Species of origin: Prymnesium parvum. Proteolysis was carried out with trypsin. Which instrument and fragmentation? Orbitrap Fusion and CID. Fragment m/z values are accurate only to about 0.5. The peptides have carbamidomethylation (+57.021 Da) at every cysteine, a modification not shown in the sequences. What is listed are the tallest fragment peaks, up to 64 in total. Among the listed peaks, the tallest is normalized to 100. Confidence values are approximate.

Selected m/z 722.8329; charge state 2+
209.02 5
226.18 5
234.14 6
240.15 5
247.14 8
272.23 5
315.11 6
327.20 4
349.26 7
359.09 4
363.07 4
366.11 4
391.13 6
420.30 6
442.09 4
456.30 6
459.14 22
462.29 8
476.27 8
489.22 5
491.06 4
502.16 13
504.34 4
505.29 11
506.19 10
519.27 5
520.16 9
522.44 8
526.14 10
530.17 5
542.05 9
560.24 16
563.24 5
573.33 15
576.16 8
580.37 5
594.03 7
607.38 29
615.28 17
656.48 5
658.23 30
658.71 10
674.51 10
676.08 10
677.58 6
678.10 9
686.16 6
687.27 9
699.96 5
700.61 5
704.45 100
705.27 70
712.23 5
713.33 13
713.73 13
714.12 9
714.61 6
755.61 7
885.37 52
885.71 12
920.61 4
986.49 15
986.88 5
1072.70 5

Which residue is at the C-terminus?
The residue is arginine (R).

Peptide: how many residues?
Its length is 13 residues.

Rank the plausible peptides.
SQNETPSQAETPR, confident, 99%

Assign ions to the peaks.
{"272.23": "y2", "442.09": "b4-NH3", "459.14": "b4", "502.16": "y4", "560.24": "b5", "573.33": "y5", "615.28": "y11^2+", "713.73": "prec-H2O^2+", "885.37": "y8", "986.49": "y9"}

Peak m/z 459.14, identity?
The ion observed at m/z 459.14 is b4. It represents the first 4 residues (SQNE), charge 1+.

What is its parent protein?
FERM domain-containing protein (AB1Y20_016927, A0AB34ICC0), residues 233 to 245.

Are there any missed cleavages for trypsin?
The peptide contains none.

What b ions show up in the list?
b4 and b5.